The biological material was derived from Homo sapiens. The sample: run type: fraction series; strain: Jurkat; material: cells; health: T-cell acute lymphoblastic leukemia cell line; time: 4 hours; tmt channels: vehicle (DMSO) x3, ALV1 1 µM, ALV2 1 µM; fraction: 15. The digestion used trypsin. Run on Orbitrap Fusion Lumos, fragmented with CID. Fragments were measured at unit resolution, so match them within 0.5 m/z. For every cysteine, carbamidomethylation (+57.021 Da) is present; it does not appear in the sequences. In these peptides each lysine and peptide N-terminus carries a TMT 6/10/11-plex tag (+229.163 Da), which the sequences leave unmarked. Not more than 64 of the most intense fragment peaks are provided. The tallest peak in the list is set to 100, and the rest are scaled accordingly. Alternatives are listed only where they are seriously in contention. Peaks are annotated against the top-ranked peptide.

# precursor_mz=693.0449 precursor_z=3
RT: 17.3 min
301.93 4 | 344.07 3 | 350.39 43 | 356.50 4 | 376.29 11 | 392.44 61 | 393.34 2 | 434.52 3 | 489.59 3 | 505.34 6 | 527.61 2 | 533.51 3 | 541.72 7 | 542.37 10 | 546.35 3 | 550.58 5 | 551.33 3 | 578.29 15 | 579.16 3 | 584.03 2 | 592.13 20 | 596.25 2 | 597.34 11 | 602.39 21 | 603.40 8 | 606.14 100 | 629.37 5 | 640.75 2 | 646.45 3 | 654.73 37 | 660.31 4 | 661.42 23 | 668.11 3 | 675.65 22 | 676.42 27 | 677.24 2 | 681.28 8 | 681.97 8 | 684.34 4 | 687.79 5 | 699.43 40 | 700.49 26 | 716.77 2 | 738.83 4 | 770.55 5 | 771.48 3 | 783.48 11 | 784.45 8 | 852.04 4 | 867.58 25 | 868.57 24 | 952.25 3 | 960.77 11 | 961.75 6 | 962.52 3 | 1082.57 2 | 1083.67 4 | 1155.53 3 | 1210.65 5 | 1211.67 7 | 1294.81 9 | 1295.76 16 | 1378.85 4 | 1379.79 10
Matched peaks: y(4)^2+ 350.39 | y(1) 376.29 | b(5)^2+ 392.44 | y(2) 505.34 | b(8)^2+ 541.72 | y(3) 602.39 | y(3) isotope 603.40 | b(9)^2+ 606.14 | b(10)^2+ 654.73 | y(4) 699.43 | y(5) 770.55 | y(5) isotope 771.48 | b(5) 783.48 | y(6) 867.58 | b(8) 1082.57 | b(9) 1210.65 | y(10) 1294.81 | b(11) 1378.85
Proposed peptide: RGPQDGNQQPAPPEK (confidence 99%)
Modified residues: only the fixed ones | Formula: C83[13C]8H147N25[15N]2O28 | Calculated monoisotopic mass: 2076.1118 Da | Explained intensity: 54% | Cleavages seen: 8 of 14 | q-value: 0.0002 | Organism: Homo sapiens